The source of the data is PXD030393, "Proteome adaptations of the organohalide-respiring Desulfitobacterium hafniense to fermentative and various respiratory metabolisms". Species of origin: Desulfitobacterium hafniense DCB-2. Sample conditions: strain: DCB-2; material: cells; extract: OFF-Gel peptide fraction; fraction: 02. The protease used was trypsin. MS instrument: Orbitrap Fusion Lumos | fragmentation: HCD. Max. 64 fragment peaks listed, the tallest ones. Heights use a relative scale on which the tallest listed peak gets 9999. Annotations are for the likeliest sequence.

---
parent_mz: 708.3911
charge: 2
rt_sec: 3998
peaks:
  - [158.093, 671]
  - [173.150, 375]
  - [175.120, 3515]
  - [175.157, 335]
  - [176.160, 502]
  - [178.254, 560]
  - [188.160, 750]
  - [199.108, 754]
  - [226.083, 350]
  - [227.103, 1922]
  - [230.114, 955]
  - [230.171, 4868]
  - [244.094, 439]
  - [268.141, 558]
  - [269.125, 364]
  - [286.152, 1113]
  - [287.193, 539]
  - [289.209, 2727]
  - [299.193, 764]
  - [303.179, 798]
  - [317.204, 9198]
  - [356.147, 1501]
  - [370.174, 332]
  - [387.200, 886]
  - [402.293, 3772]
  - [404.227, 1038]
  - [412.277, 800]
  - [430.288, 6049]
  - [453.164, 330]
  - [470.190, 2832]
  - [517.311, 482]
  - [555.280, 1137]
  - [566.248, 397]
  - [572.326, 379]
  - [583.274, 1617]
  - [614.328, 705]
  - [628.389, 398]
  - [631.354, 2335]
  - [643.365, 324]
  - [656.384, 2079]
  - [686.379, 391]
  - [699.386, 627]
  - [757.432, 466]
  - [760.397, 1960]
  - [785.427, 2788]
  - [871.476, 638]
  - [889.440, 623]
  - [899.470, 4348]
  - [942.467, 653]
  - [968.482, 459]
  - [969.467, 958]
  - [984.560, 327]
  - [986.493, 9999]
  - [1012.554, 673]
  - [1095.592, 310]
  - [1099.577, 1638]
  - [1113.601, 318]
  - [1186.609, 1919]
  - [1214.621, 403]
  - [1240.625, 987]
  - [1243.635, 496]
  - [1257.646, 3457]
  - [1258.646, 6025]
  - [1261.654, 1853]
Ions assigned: y1 +R at 175.120; y2 +Q at 303.179; y3 +T at 404.227; y4 +I at 517.311; y5 +N at 631.354; y6 +E at 760.397; y7 +E at 889.440; y8 +P at 986.493; y9 +I at 1099.577; b1 +[+229.1629]-S at 317.204; b2 +I at 430.288; b4 +PE at 656.384; b5 +E at 785.427; b6 +N at 899.470; b7 +I at 1012.554; b8 +T at 1113.601; y1-NH3 at 158.093; y2-NH3 at 286.152; y3-NH3 at 387.200; y5-NH3 at 614.328; y8-H2O at 968.482; y8-NH3 at 969.467; b2-H2O at 412.277; b8-H2O at 1095.592; a1 at 289.209; a2 at 402.293; a4 at 628.389; a5 at 757.432; a6 at 871.476; a7 at 984.560; parent-H2O++ at 699.386; internal PE-CO at 199.108; internal EN-H2O at 226.083; internal PE at 227.103; internal TQ at 230.114; internal EN at 244.094; internal PEE at 356.147; internal PEEN at 470.190; internal PEENI at 583.274; intact tag at 230.171
Ranked matches:
* [+229.1629]-SIPEENITQR (very high)
Mods: a TMT 6/10/11-plex tag on the N-terminus
Formula: C57[13C]4H103N16[15N]O21
Explained intensity: 77%
Cleavages seen: 9 of 9
From protein: DNA topoisomerase (ATP-hydrolyzing) (Dhaf_2677, B8FW91)
Position in protein: 2-11
Species: Desulfitobacterium hafniense
Stretches of unproven order: none